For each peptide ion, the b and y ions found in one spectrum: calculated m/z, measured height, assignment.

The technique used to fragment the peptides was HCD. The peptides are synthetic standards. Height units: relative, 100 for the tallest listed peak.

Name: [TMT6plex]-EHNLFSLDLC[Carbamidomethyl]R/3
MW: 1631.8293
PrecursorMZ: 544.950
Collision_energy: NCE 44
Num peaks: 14
175.12 16 y1
248.64 36 b2²⁺
305.66 100 b3²⁺
335.15 6 y2
359.21 36 b1
362.20 7 b4²⁺
448.23 28 y3
496.27 54 b2
563.26 9 y4
610.31 17 b3
676.34 4 y5
723.40 2 b4
763.38 13 y6
910.45 6 y7

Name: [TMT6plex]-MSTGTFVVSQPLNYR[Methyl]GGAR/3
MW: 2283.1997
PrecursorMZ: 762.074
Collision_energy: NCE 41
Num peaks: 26
175.12 45 y1
246.16 3 y2
303.18 7 y3
360.20 34 y4
361.21 31 b1
448.24 17 b2
509.28 18 y9²⁺
549.29 15 b3
573.31 3 y10²⁺
606.31 27 b4
616.83 7 y11²⁺
666.36 7 y12²⁺
707.36 98 b5
715.90 4 y13²⁺
789.43 4 y14²⁺
854.43 100 b6
868.47 4 y16²⁺
918.99 4 y17²⁺
953.50 45 b7
962.51 10 y18²⁺
963.01 7 b15²⁺
1017.56 10 y9
1052.56 11 b8
1055.55 5 b18²⁺
1139.60 4 b9
1232.65 6 y11

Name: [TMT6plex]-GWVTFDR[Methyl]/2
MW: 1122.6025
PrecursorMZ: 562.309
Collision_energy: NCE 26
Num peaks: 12
189.13 100 y1
287.19 7 b1
304.16 1 y2
451.23 1 y3
473.27 5 b2
552.28 3 y4
572.34 9 b3
651.35 4 y5
673.39 5 b4
820.46 2 b5
837.43 2 y6
935.48 27 b6

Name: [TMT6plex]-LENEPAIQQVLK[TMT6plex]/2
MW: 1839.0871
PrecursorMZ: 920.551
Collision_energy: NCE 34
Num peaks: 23
343.25 47 b1
376.28 100 y1
472.30 50 b2
489.36 60 y2
563.36 5 y8²⁺
586.34 32 b3
588.43 27 y3
715.38 96 b4
716.49 18 y4
812.44 7 b5
844.55 28 y5
883.47 30 b6
957.63 11 y6
996.56 27 b7
1028.67 4 y7
1124.61 16 b8
1125.72 64 y8
1252.67 14 b9
1254.76 6 y9
1351.74 15 b10
1368.80 10 y10
1464.83 8 b11
1497.85 7 y11

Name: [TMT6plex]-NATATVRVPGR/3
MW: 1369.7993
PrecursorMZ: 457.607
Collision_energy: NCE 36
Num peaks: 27
165.10 9 y3²⁺
175.12 78 y1
214.63 2 y4²⁺
232.14 8 y2
292.68 6 y5²⁺
329.19 100 y3
342.22 11 y6²⁺
344.21 33 b1
392.74 6 y7²⁺
415.25 49 b2
428.26 82 y4
472.28 72 b7²⁺
478.79 11 y9²⁺
514.30 25 y10²⁺
516.30 60 b3
521.81 14 b8²⁺
570.34 6 b9²⁺
584.36 3 y5
587.34 78 b4
598.85 45 b10²⁺
683.43 2 y6
688.38 55 b5
784.48 2 y7
787.45 11 b6
855.52 3 y8
956.56 2 y9
1027.60 2 y10

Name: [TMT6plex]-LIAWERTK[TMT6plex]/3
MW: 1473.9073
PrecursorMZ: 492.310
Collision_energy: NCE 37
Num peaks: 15
317.22 40 y3²⁺
343.25 47 b1
376.28 67 y1
381.74 4 y4²⁺
456.34 50 b2
474.78 5 y5²⁺
477.32 78 y2
499.80 22 b6²⁺
510.30 12 y6²⁺
527.38 100 b3
566.84 35 y7²⁺
633.42 12 y3
713.45 28 b4
842.50 19 b5
1019.58 6 y6

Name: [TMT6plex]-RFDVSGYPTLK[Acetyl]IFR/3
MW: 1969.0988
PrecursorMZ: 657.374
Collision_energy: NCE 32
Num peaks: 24
175.12 14 y1
322.19 7 y2
324.69 100 b3²⁺
374.22 7 b4²⁺
417.74 12 b5²⁺
435.27 9 y3
446.25 37 b6²⁺
458.78 66 y7²⁺
527.78 91 b7²⁺
540.32 4 y8²⁺
576.31 8 b8²⁺
605.38 19 y4
626.83 15 b9²⁺
683.37 5 b10²⁺
718.46 22 y5
768.42 21 b11²⁺
819.51 32 y6
824.97 8 b12²⁺
891.49 18 b6
916.56 98 y7
1054.55 33 b7
1136.65 9 y9
1223.68 5 y10
1322.75 16 y11

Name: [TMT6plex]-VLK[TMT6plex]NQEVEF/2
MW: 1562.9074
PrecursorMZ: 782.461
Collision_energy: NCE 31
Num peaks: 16
166.09 1 y1
295.13 1 y2
329.24 12 b1
442.32 6 b2
457.32 7 b4²⁺
521.34 16 b5²⁺
585.87 100 b6²⁺
635.40 62 b7²⁺
699.92 87 b8²⁺
799.58 5 b3
913.62 3 b4
1041.68 3 b5
1122.60 7 y7
1170.72 8 b6
1235.68 16 y8
1269.79 2 b7

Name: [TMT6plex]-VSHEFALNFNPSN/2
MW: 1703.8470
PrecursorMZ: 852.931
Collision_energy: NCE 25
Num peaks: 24
133.06 1 y1
220.09 7 y2
317.15 100 y3
329.24 2 b1
416.27 1 b2
431.19 18 y4
450.74 10 b6²⁺
507.28 7 b7²⁺
553.33 4 b3
564.31 23 b8²⁺
578.26 3 y5
637.84 23 b9²⁺
682.37 8 b4
692.30 3 y6
694.86 44 b10²⁺
743.39 6 b11²⁺
786.90 6 b12²⁺
805.38 2 y7
829.44 8 b5
900.48 9 b6
1013.56 13 b7
1127.60 9 b8
1274.67 9 b9
1388.72 27 b10

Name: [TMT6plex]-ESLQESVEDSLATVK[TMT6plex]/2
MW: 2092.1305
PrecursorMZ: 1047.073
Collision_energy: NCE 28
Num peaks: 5
376.28 100 y1
576.39 50 y3
816.43 50 b5
847.55 100 y6
1246.60 100 b9

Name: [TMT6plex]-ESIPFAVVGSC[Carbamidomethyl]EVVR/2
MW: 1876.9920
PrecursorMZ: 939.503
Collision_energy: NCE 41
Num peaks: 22
175.12 36 y1
274.19 3 y2
359.21 48 b1
373.26 9 y3
446.24 100 b2
502.30 5 y4
559.33 32 b3
656.38 3 b4
662.33 4 y5
749.36 3 y6
803.45 11 b5
806.38 8 y7
874.49 19 b6
905.45 9 y8
973.56 9 b7
1004.52 5 y9
1072.62 2 b8
1075.56 8 y10
1222.62 5 y11
1319.68 42 y12
1432.76 3 y13
1519.79 5 y14

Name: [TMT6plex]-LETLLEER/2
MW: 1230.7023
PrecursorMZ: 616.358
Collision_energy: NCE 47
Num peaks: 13
175.12 100 y1
304.16 69 y2
330.19 2 y5²⁺
343.25 33 b1
433.20 6 y3
472.30 52 b2
546.29 5 y4
573.34 75 b3
686.43 43 b4
760.42 12 y6
799.51 10 b5
889.46 6 y7
928.56 2 b6